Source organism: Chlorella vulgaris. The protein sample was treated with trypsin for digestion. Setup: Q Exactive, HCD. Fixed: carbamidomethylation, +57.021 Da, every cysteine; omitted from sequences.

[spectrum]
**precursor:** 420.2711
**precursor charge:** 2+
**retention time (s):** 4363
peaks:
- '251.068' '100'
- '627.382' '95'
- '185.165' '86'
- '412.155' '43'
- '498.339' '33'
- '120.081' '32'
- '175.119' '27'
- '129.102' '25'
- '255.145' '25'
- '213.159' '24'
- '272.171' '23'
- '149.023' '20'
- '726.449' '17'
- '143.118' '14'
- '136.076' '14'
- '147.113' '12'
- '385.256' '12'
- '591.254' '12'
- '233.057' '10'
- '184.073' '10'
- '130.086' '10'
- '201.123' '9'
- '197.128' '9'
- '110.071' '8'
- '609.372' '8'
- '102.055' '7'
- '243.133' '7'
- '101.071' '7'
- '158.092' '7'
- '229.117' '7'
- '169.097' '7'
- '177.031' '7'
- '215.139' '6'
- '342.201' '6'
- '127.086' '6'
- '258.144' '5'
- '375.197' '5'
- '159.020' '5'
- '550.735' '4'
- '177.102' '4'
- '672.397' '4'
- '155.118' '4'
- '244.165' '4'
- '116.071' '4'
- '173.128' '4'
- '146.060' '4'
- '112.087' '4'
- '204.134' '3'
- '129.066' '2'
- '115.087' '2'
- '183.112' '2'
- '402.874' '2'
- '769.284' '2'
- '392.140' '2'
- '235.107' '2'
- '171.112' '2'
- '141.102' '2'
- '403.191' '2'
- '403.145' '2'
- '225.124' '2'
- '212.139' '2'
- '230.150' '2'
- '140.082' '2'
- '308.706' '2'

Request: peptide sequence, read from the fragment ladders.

For precursor m/z 420.2711 and charge 2+: neutral mass 838.528 Da.

y fragments, read from the C-terminus, starting with one water and one proton (19.018):
y1 175.119: +156.101 = R
y2 272.171: +97.052 = P
y3 385.256: +113.085 = L/I
y4 498.339: +113.083 = L/I
y5 627.382: +129.043 = E
y6 726.449: +99.067 = V
Remaining mass between the last y ion and MH+: 113.09 = L/I

We read the b series from the N-terminus, starting from a proton (1.007):
b2 213.159: +212.152 = possibly L/I + V (order not shown)
b3 342.201: +129.042 = E

Result: LVELIPR, 838.528 Da (calculated). The mass differences alone cannot distinguish L from I.

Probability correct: 0.99
What each peak is: immonium E = 102.055 | immonium R-NH3 = 112.087 | y1-NH3 = 158.092 | y1 = 175.119 | a2 = 185.165 | internal-VE-CO = 201.123 | b2 = 213.159 | internal-EL-CO = 215.139 | internal-EL-H2O = 225.124 | internal-VE = 229.117 | internal-EL = 243.133 | y2-NH3 = 255.145 | y2 = 272.171 | b3 = 342.201 | y3 = 385.256 | y4 = 498.339 | y5-H2O = 609.372 | y5 = 627.382 | y6 = 726.449